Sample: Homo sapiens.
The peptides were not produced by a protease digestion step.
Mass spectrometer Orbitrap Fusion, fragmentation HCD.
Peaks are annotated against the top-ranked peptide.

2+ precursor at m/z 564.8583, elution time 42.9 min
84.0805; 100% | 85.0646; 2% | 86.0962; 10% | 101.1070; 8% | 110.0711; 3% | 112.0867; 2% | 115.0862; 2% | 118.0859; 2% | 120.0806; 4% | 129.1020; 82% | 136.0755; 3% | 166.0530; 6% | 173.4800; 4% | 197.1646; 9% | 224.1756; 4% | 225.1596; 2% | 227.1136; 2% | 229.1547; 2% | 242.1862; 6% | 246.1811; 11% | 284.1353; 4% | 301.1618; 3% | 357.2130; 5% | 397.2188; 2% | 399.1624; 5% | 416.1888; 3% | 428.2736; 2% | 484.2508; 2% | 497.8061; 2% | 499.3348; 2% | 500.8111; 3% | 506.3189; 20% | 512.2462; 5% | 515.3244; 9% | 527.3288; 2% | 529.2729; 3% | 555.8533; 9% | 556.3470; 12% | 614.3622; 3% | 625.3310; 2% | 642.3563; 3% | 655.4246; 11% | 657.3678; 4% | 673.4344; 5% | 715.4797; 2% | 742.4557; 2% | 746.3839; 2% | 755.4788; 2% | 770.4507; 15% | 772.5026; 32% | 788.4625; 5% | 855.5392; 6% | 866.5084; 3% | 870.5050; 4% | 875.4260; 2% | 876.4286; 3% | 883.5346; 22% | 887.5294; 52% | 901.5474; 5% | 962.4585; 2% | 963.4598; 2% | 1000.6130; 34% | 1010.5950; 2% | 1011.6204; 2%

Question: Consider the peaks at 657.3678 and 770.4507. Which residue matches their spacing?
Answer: Measured gap 113.0829 versus residue mass 113.0841: a match to leucine or isoleucine (L/I).

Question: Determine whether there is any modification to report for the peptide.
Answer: Negative.

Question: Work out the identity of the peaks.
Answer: 84.0805 is immonium K-NH3 | 887.5294 is y8+ | 1000.6130 is y9+ | 772.5026 is y7+ | 883.5346 is b8+ | 506.3189 is b9++ | 770.4507 is b7+ | 556.3470 is p-NH3++ | 246.1811 is y2+ | 86.0962 is immonium L/I | 555.8533 is p-H2O++ | 101.1070 is a1+ | 855.5392 is a8+ | 242.1862 is b2+ | 357.2130 is b3+ | 224.1756 is b2-H2O+ | 870.5050 is y8-NH3+ | 657.3678 is b6+ | 301.1618 is internal-GSR | 416.1888 is internal-DGSR | 866.5084 is b8-NH3+ | 500.8111 is y9++ | 497.8061 is b9-NH3++ | 112.0867 is immonium R-NH3 | 229.1547 is y2-NH3+ | 1011.6204 is b9+ | 225.1596 is b2-NH3+ | 715.4797 is y6+ | 118.0859 is y1+ | 742.4557 is a7+ | 755.4788 is y7-NH3+

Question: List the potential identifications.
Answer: KLDGSRLIKV (firm)

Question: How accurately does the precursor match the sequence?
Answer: The calculated value is m/z 564.8586, and the resulting error is -0.5 ppm.